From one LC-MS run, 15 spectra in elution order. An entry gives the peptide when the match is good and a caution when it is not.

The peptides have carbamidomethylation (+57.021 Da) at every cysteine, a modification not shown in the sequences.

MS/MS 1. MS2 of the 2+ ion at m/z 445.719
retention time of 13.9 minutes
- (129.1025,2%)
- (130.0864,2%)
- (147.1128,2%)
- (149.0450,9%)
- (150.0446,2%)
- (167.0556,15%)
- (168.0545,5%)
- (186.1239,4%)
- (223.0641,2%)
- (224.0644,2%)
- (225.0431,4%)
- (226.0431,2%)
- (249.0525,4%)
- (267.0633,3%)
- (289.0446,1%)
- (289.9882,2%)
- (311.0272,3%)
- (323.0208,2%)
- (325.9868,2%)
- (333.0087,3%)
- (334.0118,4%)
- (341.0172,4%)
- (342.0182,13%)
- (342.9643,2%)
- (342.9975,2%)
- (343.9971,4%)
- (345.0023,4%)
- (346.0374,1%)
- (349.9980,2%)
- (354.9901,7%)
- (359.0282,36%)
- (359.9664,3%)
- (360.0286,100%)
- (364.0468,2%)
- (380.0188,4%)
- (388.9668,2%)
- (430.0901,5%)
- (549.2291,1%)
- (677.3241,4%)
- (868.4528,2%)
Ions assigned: no assignments
Candidates, best first: not identified
Measured neutral mass: 889.423 Da

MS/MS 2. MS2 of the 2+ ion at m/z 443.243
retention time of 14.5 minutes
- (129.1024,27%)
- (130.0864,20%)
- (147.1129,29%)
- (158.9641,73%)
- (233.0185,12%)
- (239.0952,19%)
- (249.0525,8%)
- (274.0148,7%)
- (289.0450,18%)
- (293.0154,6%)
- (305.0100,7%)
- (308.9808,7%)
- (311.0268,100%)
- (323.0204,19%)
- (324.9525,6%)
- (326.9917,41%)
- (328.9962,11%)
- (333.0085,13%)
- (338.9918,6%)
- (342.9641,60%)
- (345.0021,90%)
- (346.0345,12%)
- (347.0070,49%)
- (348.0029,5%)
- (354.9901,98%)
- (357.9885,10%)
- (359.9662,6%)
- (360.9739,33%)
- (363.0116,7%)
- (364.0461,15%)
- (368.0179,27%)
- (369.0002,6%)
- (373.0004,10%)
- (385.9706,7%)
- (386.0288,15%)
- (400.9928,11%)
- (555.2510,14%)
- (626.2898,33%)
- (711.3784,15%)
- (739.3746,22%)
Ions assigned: no assignments
Candidates, best first: unassigned
Measured neutral mass: 884.471 Da

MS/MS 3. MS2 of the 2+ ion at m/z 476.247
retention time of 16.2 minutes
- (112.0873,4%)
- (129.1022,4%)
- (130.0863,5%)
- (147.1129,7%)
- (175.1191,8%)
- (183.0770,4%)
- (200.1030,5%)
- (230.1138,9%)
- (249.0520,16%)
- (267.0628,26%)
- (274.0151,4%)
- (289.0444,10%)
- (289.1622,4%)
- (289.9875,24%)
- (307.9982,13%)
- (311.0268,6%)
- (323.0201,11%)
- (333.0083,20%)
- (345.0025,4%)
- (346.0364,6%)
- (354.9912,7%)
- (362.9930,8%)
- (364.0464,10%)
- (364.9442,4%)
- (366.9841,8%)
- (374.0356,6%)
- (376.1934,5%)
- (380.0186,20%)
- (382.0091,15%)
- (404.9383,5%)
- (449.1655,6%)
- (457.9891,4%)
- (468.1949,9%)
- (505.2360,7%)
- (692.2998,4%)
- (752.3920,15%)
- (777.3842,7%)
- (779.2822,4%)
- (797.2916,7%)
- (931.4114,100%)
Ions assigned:
y1 +K	147.1129
y7	752.3920
b2 +AQ	200.1030
b7	692.2998
y1-H2O	129.1022
y1-NH3	130.0863
b2-NH3	183.0770
Candidates, best first:
1. AQAEQAALK with a sodium ion in place of a proton (+21.982 Da) (unlocalised)	low, 40%
Measured neutral mass: 950.479 Da

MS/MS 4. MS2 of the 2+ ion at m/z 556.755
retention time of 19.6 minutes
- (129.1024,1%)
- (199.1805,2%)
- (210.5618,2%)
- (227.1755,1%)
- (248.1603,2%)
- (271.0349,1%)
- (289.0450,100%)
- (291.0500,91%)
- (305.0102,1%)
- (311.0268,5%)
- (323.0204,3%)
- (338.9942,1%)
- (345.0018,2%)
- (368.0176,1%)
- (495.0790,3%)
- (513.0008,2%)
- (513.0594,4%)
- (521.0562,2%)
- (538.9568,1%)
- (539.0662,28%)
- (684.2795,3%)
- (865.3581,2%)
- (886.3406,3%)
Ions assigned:
y2 +TK	248.1603
y6	684.2795
y8 +SD	886.3406
b2 +IL	227.1755
b8	865.3581
y1-H2O	129.1024
a2	199.1805
Candidates, best first:
1. ILSDPSDDTK and a sodium ion in place of a proton (+21.982 Da), position not fixed by the fragments	low, 40%
Measured neutral mass: 1111.495 Da

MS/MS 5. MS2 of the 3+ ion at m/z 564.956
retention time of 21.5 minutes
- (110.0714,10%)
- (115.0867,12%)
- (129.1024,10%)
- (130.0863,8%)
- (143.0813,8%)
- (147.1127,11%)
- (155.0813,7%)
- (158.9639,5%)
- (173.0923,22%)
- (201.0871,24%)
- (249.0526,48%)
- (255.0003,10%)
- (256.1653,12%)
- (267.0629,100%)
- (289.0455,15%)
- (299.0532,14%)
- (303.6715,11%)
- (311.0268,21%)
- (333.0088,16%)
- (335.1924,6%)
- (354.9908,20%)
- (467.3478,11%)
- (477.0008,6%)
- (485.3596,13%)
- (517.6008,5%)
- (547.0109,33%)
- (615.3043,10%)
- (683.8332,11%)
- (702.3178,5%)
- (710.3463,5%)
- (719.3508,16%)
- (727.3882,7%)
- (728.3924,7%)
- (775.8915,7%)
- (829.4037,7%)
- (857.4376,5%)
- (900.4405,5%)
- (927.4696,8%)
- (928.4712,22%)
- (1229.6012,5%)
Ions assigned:
y1 +K	147.1127
y3 +ST	335.1924
y12	1229.6012
y12²⁺	615.3043
y13²⁺ +H	683.8332
y14²⁺ +A	719.3508
y15²⁺ +L	775.8915
y15³⁺	517.6008
b2 +AA	143.0813
b3 +L	256.1653
b7	702.3178
y1-H2O	129.1024
y1-NH3	130.0863
y14-H2O²⁺	710.3463
a2	115.0867
Imm-H	110.0714
Candidates, best first:
1. AALAHSEIATTQAASTK and a sodium ion in place of a proton (+21.982 Da), position not fixed by the fragments	low, 40%
Measured neutral mass: 1691.846 Da

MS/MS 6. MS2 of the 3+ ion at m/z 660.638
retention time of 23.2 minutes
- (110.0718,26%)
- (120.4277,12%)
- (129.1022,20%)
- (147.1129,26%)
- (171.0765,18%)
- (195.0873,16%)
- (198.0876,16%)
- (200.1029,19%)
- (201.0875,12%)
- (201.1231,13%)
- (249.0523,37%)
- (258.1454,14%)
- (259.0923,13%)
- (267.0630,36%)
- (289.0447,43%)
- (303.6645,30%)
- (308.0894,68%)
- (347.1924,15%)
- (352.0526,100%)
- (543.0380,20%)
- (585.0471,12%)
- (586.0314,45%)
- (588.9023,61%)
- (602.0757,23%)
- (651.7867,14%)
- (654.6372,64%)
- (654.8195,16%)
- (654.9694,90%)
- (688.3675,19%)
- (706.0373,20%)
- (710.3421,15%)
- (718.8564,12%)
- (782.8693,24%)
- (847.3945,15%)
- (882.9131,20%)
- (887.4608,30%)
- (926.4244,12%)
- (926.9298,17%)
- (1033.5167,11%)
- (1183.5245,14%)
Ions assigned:
y1 +K	147.1129
y3 +AE	347.1924
y7	688.3675
y9 +AQ	887.4608
y15²⁺	782.8693
y16²⁺ +E	847.3945
y17²⁺ +A	882.9131
y18²⁺ +S	926.4244
y1-H2O	129.1022
y2-H2O	258.1454
b2-H2O	198.0876
prec-H2O³⁺	654.6372
prec-NH3³⁺	654.9694
y18²⁺ M+1	926.9298
Candidates, best first:
1. QSAEEQAQAQAQAQAAAEK with a sodium ion in place of a proton (+21.982 Da) (unlocalised)	low, 40%
Measured neutral mass: 1978.892 Da

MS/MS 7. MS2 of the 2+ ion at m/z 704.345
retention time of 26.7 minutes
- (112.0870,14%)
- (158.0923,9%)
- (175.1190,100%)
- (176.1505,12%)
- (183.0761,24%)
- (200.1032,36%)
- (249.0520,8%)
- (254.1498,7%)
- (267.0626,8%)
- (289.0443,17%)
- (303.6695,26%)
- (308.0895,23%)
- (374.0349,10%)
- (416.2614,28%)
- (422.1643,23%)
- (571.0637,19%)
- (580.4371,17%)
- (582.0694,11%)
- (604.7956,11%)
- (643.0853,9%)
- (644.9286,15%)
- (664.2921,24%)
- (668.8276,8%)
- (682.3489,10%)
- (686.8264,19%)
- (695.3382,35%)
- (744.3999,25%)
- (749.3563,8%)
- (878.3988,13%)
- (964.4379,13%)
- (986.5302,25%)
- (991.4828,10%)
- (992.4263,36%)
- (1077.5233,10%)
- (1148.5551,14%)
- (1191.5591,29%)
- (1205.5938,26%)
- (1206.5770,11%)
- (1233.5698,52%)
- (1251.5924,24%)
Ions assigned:
y1 +R	175.1190
y3 +LQ	416.2614
y6 +AQE	744.3999
y8 +LE	986.5302
y10²⁺ +AE[Cation:Na]	604.7956
y11²⁺ +Q	668.8276
b2 +AQ	200.1032
b4 +AE[Cation:Na]	422.1643
b6 +LE	664.2921
b9 +AQE	992.4263
b11 +LQ	1233.5698
y1-NH3	158.0923
y10-NH3	1191.5591
b2-NH3	183.0761
a9	964.4379
prec-H2O²⁺	695.3382
Imm-R-NH3	112.0870
Candidates, best first:
1. AQAELEAQELQR and a sodium ion in place of a proton (+21.982 Da), position not fixed by the fragments	fairly high, 90%
Measured neutral mass: 1406.675 Da

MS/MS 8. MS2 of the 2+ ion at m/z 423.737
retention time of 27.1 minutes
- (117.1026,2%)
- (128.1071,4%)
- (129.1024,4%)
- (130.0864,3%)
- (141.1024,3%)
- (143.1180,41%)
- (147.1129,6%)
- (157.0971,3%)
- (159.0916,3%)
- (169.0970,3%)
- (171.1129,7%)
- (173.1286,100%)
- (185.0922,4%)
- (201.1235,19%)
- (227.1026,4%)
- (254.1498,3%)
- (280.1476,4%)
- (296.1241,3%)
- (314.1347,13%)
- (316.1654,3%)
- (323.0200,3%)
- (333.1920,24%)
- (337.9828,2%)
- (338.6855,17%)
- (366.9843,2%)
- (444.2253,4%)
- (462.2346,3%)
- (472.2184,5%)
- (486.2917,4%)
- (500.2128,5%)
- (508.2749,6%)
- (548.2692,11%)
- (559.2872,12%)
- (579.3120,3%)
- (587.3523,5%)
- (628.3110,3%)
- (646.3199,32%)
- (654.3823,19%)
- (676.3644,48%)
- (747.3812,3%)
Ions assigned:
y1 +K	147.1129
y4 +PIE[Cation:Na]	508.2749
y5 +A	579.3120
y6 +P	676.3644
y6²⁺	338.6855
b2 +GL	171.1129
y1-H2O	129.1024
y1-NH3	130.0864
a2	143.1180
Candidates, best first:
1. GLPAPIEK and a sodium ion in place of a proton (+21.982 Da), position not fixed by the fragments	fairly high, 90%
Measured neutral mass: 845.459 Da

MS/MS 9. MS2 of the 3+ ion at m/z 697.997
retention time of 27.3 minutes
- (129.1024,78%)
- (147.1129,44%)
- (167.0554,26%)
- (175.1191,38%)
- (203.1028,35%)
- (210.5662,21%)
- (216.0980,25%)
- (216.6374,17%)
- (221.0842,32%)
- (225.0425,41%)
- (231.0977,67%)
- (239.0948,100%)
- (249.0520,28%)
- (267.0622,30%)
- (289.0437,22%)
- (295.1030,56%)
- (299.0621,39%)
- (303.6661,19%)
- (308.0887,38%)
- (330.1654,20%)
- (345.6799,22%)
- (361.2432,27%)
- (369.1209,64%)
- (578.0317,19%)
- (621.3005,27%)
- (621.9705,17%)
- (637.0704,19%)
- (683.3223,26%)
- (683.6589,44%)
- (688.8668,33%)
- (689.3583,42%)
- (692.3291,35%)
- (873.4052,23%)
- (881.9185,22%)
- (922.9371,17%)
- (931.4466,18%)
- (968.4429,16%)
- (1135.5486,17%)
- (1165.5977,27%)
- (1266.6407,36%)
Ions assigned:
y1 +R	175.1191
y3²⁺ +TR	216.6374
y5²⁺ +EE	345.6799
y14²⁺	881.9185
y15²⁺ +V	931.4466
y15³⁺	621.3005
b2 +TE	231.0977
b3 +V	330.1654
y14-NH3²⁺	873.4052
y15-NH3²⁺	922.9371
a2	203.1028
prec-NH3³⁺	692.3291
Candidates, best first:
1. TEVVETTQVYTEEETRR, carrying a sodium ion in place of a proton (+21.982 Da) at an undetermined site	low, 40%
Measured neutral mass: 2090.969 Da

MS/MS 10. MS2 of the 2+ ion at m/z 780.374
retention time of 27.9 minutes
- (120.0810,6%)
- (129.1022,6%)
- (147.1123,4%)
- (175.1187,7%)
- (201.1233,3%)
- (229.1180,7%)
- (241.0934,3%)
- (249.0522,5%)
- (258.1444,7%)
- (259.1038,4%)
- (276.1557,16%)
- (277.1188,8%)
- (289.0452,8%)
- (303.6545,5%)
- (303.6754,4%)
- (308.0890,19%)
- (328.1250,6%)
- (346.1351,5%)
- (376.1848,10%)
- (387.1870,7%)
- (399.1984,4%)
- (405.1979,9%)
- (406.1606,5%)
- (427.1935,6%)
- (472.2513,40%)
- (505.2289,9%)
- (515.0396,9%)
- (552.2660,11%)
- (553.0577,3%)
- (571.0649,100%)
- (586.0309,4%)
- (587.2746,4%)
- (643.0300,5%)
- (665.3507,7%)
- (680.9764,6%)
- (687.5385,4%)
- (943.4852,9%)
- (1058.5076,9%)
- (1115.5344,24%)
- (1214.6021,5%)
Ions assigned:
y1 +R	175.1187
y4 +PAE	472.2513
y5 +D	587.2746
y9	943.4852
y10 +N[Deamidated]	1058.5076
y11 +G	1115.5344
y12 +V	1214.6021
b4	259.1038
b5 +S	346.1351
b4-H2O	241.0934
b5-H2O	328.1250
b6-H2O	427.1935
Candidates, best first:
1. SGGGSVGN[Deamidated]GSVLDPAER	high, 99%
Elemental formula: C62H102N20O27
Matched intensity: 29%
Backbone bonds with an ion: 8 of 16
Measured neutral mass: 1558.733 Da
Residues the ladder does not order: S1-G4, G9-L12, P14-E16

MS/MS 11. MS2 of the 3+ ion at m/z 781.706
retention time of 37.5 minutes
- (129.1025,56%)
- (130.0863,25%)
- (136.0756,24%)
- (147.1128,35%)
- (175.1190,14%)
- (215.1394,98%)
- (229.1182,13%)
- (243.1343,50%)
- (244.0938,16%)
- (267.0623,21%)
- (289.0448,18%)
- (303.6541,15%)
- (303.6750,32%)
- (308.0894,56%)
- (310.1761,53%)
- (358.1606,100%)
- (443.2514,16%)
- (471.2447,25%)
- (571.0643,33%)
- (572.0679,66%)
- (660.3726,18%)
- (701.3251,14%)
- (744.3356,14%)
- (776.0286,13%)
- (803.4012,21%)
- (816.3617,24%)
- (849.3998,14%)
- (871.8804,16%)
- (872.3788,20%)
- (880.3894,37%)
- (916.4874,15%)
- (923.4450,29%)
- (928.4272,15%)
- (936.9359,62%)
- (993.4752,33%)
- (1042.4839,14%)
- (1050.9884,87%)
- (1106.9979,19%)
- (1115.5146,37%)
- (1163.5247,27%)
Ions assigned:
y1 +K	147.1128
y2 +Y	310.1761
y7	923.4450
y13²⁺	816.3617
y14²⁺ +Q	880.3894
y15²⁺ +L	936.9359
y16²⁺ +L	993.4752
y17²⁺ +D	1050.9884
y18²⁺ +E	1115.5146
b2 +LE	243.1343
b3 +D	358.1606
b4 +L	471.2447
b7 +LQD[Cation:Na]	849.3998
b10 +AQD	1163.5247
y1-H2O	129.1025
y1-NH3	130.0863
y14-NH3²⁺	871.8804
y15-NH3²⁺	928.4272
y17-NH3²⁺	1042.4839
y18-NH3²⁺	1106.9979
a2	215.1394
a4	443.2514
prec-NH3³⁺	776.0286
DL internal	229.1182
QD internal	244.0938
Imm-Y	136.0756
y14-NH3²⁺ M+1	872.3788
Candidates, best first:
1. LEDLLQDAQDEKEQLNEYK + a sodium ion in place of a proton (+21.982 Da) (site open)	fairly high, 90%
Measured neutral mass: 2342.096 Da

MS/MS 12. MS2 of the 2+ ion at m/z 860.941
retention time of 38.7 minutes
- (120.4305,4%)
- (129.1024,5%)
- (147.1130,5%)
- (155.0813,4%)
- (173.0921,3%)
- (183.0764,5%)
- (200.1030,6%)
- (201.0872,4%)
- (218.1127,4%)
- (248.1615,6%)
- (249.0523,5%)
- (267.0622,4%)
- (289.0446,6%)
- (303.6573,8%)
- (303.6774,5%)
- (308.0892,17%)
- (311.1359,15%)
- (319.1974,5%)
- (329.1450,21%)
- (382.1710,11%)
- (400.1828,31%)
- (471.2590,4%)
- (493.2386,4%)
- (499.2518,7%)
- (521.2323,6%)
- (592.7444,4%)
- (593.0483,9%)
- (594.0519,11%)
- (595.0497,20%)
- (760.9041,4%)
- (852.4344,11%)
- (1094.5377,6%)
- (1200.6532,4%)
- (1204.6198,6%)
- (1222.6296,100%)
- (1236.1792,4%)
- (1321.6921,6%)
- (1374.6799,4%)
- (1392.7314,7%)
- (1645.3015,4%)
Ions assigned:
y1 +K	147.1130
y2 +T	248.1615
y3 +A	319.1974
y11	1222.6296
y12 +V	1321.6921
y13 +A	1392.7314
y14²⁺ +Q	760.9041
b2 +EA	201.0872
b3 +Q	329.1450
b4 +A	400.1828
b5 +V	499.2518
y1-H2O	129.1024
y11-H2O	1204.6198
b2-H2O	183.0764
b3-H2O	311.1359
b4-H2O	382.1710
a2	173.0921
a5	471.2590
prec-NH3²⁺	852.4344
AQ internal	200.1030
Candidates, best first:
1. EAQAVPATLQELEATK and a sodium ion in place of a proton (+21.982 Da), position not fixed by the fragments	low, 40%
Measured neutral mass: 1719.867 Da

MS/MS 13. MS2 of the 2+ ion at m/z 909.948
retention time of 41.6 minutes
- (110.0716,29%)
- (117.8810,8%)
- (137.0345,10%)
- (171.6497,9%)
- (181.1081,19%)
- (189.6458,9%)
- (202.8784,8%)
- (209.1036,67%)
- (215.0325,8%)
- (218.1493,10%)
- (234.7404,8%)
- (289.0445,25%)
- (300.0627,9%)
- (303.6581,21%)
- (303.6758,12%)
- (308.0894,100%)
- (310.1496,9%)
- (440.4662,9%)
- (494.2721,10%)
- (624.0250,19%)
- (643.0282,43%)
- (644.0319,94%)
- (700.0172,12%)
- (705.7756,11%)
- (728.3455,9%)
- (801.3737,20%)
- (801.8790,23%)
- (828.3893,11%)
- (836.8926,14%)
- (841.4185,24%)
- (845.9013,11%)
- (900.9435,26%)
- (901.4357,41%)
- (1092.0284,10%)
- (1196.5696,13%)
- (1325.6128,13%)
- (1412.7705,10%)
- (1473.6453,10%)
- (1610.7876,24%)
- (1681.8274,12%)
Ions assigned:
y2 +AK	218.1493
y10	1196.5696
y11 +E	1325.6128
y14 +TAL	1610.7876
y15 +A	1681.8274
y15²⁺	841.4185
b2 +HA	209.1036
b3 +T	310.1496
b5 +AL	494.2721
b14²⁺	801.3737
b15²⁺ +A	836.8926
b13-H2O²⁺	728.3455
b15-NH3²⁺	828.3893
a2	181.1081
prec-H2O²⁺	900.9435
prec-NH3²⁺	901.4357
Imm-H	110.0716
b14²⁺ M+1	801.8790
Candidates, best first:
1. HATALEELSEQLEQAK with a sodium ion in place of a proton (+21.982 Da) (unlocalised)	low, 40%
Measured neutral mass: 1817.881 Da

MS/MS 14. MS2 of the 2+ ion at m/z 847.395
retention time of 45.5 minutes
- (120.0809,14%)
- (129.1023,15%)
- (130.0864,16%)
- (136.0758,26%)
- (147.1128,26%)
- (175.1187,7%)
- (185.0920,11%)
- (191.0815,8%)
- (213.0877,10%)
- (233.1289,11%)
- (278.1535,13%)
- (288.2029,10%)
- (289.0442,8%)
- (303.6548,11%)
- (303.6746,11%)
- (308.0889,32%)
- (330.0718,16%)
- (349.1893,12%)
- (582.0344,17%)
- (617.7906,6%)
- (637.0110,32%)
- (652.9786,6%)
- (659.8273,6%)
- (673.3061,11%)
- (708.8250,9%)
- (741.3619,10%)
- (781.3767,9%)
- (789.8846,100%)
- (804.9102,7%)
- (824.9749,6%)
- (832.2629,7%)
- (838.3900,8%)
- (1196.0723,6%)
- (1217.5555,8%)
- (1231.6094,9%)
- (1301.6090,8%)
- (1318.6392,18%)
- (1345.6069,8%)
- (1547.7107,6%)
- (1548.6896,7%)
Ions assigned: no assignments
Candidates, best first: unassigned
Measured neutral mass: 1692.775 Da

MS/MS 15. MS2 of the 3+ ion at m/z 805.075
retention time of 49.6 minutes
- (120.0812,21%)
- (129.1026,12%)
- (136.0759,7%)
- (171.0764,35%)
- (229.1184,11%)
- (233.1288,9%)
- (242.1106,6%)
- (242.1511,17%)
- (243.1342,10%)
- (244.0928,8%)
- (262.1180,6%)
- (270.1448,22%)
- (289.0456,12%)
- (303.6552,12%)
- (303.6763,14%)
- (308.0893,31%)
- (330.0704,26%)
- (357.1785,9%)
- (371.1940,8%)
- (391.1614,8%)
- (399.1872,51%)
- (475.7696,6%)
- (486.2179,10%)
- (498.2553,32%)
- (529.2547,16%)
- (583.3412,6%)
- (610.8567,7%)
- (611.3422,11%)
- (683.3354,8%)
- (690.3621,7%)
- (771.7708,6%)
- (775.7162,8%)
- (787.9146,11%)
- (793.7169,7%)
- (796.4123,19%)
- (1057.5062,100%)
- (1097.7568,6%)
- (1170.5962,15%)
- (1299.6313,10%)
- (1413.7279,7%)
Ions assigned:
y9	1057.5062
y9²⁺	529.2547
y10 +I	1170.5962
y11 +E	1299.6313
b2 +[Delta:H(2)C(2)]-SG	171.0764
b3 +V	270.1448
b4 +E	399.1872
b5 +V	498.2553
b6 +L	611.3422
a3	242.1511
a4	371.1940
a6	583.3412
VE internal	229.1184
EL internal	243.1342
NE internal	244.0928
FN internal	262.1180
NEL internal	357.1785
FNE internal	391.1614
NELE internal	486.2179
Imm-F	120.0812
Candidates, best first:
1. [Delta:H(2)C(2)]-SGVEVLFNELEIPVEEHSFGR	low, 40%
Measured neutral mass: 2412.203 Da

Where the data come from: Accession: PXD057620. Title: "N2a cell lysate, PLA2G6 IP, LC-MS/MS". The sample is from Mus musculus. Conditions of this sample: strain: N2a; material: cell lysate; treatment: PLA2G6 antibody pull-down; medium: DMEM with 10% fetal bovine serum; extract: co-immunoprecipitation, in-gel trypsin digest. The proteins underwent trypsin digestion. Fragment spectra were generated by HCD and measured on Q Exactive.